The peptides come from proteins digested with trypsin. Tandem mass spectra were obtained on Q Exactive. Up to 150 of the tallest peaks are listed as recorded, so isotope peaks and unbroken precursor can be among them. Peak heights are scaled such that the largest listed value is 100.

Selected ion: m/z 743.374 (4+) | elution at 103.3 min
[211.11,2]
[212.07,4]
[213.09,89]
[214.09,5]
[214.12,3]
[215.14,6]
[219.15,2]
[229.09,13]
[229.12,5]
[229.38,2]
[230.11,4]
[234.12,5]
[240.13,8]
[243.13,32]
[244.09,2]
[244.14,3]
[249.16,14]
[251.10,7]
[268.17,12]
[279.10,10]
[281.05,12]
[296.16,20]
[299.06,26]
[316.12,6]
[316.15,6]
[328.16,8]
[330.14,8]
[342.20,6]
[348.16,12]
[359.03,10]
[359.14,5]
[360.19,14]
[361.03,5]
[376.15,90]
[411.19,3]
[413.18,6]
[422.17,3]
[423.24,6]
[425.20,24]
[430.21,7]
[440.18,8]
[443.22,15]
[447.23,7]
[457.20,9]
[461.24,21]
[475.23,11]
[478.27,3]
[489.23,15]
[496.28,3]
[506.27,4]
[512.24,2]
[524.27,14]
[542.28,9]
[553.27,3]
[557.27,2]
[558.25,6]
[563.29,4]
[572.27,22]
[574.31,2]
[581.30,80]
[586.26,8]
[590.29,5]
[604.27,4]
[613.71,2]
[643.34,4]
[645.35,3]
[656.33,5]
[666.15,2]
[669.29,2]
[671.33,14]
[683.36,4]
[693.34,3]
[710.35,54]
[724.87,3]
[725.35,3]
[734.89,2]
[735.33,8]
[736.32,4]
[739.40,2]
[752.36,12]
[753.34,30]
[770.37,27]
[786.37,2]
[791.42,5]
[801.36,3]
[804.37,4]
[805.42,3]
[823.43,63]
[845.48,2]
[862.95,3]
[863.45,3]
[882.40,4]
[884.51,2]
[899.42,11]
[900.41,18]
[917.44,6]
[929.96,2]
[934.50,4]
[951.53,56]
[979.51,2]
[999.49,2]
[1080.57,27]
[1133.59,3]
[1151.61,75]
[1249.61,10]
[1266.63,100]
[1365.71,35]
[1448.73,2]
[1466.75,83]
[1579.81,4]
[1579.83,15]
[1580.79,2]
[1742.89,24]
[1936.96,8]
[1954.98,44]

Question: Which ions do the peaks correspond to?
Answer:
423.24 y3+
581.30 y5+
710.35 y6+
823.43 y7+
951.53 y8+
1080.57 y9+
1151.61 y10+
1266.63 y11+
1365.71 y12+
683.36 y12++
1466.75 y13+
1579.83 y14+
1742.89 y15+
1954.98 y17+
542.28 b5+
656.33 b6+
770.37 b7+
917.44 b8+
506.27 y4-H2O+
563.29 y5-H2O+
805.42 y7-H2O+
934.50 y8-NH3+
1133.59 y10-H2O+
1249.61 y11-NH3+
1448.73 y13-H2O+
724.87 y13-H2O++
862.95 y15-H2O++
1936.96 y17-H2O+
296.16 b3-H2O+
425.20 b4-H2O+
752.36 b7-H2O+
753.34 b7-NH3+
899.42 b8-H2O+
900.41 b8-NH3+
211.11 internal EV-H2O
213.09 internal PD
214.12 internal VN
215.14 internal LT
229.09 internal NN
229.12 internal EV
243.13 internal LE
251.10 internal DY-CO
279.10 internal DY
316.12 internal DAE
316.15 internal TVD
328.16 internal VNN
342.20 internal LEV
376.15 internal PDY
457.20 internal EVNN
475.23 internal VNNF
489.23 internal PDYL
590.29 internal PDYLT
214.09 internal PD M+1
244.14 internal LE M+1
863.45 y15-H2O++ M+1

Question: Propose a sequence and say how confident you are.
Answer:
  EALEVNNFVPDYLTVDAEKLEGTFTR (confident)

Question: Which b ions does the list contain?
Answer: b5, b6, b7 and b8.